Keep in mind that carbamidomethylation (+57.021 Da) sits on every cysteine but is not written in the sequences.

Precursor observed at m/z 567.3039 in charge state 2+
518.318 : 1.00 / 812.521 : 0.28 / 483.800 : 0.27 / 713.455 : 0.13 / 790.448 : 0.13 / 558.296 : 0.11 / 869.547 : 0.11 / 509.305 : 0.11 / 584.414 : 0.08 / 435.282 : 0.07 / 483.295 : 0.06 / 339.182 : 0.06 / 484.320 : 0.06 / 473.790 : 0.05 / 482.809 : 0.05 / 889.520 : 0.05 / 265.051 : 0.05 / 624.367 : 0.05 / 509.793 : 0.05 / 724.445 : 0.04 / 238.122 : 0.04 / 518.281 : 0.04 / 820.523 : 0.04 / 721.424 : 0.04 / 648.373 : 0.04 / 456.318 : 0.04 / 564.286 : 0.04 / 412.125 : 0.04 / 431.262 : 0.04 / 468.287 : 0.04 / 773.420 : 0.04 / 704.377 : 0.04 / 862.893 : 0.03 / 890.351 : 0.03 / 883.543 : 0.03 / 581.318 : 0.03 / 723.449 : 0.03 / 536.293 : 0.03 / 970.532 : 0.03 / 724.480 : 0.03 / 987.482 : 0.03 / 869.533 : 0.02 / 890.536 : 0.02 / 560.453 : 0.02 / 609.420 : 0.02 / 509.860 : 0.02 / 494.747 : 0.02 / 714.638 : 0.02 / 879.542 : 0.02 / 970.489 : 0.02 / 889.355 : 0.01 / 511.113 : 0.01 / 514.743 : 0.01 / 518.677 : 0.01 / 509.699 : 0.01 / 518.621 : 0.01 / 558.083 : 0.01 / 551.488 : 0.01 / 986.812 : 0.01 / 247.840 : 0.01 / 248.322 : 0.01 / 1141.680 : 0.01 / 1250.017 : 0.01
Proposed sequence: S[Phospho]PGVEKPIVK
Chance of being right: 0.99
Formula: C48H85N12O17P
Monoisotopic mass: 1132.5893 Da
Error: +3.5 ppm
Matched intensity: 60%
From protein: Putative Polycomb group protein ASXL2 (ASXL2, Q76L83)
Organism: Homo sapiens
Neutral mass: 1132.593 Da
Fragment matches: b(7)-H3PO4++ = 339.182, y(8)++ = 435.282, y(4) = 456.318, y(9)++ = 483.800, precursor-H3PO4++ = 518.318, precursor-H2O++ = 558.296, y(5) = 584.414, y(6) = 713.455, b(8)-H3PO4 = 790.448, y(7) = 812.521, y(8) = 869.547, b(9)-H3PO4 = 889.520, b(9) = 987.482

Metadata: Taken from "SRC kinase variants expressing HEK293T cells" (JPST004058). The sample was sourced from Homo sapiens. Recorded for this sample: strain: HEK293T; material: cell lysate; extract: TiO2 phosphopeptide enrichment. The digestion used trypsin.